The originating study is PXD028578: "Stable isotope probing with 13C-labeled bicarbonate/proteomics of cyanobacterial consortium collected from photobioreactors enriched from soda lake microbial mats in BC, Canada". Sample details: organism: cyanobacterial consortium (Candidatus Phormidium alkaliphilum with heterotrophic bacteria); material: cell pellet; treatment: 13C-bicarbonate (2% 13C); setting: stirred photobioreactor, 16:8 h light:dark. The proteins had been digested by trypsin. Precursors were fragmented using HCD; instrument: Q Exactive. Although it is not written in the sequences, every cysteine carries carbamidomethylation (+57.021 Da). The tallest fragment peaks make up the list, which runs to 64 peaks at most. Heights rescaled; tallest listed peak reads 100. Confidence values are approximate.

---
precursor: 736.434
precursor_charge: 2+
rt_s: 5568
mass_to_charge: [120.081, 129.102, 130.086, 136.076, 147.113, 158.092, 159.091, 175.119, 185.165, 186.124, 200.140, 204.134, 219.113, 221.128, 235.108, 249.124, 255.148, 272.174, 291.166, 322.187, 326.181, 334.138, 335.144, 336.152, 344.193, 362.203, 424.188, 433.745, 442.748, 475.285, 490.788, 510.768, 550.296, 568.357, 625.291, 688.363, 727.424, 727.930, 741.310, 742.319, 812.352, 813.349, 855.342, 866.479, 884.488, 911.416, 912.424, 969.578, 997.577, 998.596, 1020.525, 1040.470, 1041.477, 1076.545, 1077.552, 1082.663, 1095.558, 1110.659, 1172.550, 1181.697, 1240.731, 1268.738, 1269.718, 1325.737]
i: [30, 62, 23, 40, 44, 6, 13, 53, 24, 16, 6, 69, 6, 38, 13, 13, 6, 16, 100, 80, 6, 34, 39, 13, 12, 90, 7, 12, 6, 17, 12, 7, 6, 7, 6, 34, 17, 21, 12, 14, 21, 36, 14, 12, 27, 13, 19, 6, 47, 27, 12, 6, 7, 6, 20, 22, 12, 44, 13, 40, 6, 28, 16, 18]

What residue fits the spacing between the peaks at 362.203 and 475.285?
Observed 113.082, residue mass 113.084, matched to leucine or isoleucine (L/I).

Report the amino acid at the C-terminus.
K, that is, lysine.

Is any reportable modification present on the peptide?
No, none to report.

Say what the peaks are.
147.113: y1 | 204.134: y2 | 291.166: y3 | 362.203: y4 | 475.285: y5 | 568.357: b5 | 884.488: b8 | 442.748: b8^2+ | 997.577: b9 | 1110.659: b10 | 1181.697: b11 | 1268.738: b12 | 1325.737: b13 | 129.102: y1-H2O | 130.086: y1-NH3 | 186.124: y2-H2O | 344.193: y4-H2O | 866.479: b8-H2O | 433.745: b8-H2O^2+ | 969.578: a9 | 1082.663: a10 | 1240.731: a12 | 727.424: precursor-H2O^2+ | 727.930: precursor-H2O^2+ isotope

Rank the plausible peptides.
RLGLQTQSLIASGK
Conf.: secure, 99%

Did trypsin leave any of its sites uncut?
Missed cleavage count: 1; located after R1.